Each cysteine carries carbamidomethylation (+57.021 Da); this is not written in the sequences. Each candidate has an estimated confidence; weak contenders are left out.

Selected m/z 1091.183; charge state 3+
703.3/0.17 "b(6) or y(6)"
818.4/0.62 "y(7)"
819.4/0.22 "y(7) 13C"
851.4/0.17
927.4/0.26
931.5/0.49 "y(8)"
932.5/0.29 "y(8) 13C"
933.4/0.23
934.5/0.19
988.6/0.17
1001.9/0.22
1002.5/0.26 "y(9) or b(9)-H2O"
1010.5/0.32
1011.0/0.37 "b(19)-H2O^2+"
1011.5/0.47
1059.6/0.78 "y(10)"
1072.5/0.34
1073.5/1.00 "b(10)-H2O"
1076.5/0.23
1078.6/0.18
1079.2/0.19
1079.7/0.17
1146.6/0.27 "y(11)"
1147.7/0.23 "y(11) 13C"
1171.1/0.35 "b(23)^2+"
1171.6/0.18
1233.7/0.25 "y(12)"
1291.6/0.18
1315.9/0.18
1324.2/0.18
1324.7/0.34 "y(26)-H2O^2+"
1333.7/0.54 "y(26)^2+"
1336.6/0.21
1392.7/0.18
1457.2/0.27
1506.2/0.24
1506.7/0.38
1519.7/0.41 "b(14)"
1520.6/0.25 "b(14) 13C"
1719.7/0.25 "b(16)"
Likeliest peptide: QDQYAPMSVAEQ(deam)AVSLFTASSGALDDVEVNK, probability 0.65; alternatively QDQ(deam)YAPMSVAEQAVSLFTASSGALDDVEVNK, probability 0.10; alternatively Q(deam)DQYAPMSVAEQAVSLFTASSGALDDVEVNK, probability 0.05
Neutral mass: 3270.527 Da

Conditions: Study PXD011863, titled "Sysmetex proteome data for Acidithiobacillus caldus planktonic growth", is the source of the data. The sample material stems from Acidithiobacillus caldus. Part of a biomining project studying planktonic and mineral-attached (biofilm) cells of acidophilic bacteria during chalcopyrite bioleaching, alone or in combinations and inoculation orders. This dataset holds proteomes of planktonic Acidithiobacillus caldus cells. Recorded for this sample: material: planktonic cells. Proteins were proteolysed with trypsin. Acquisition was done on LTQ Orbitrap Elite. Fragments were measured at unit resolution, so match them within 0.5 m/z.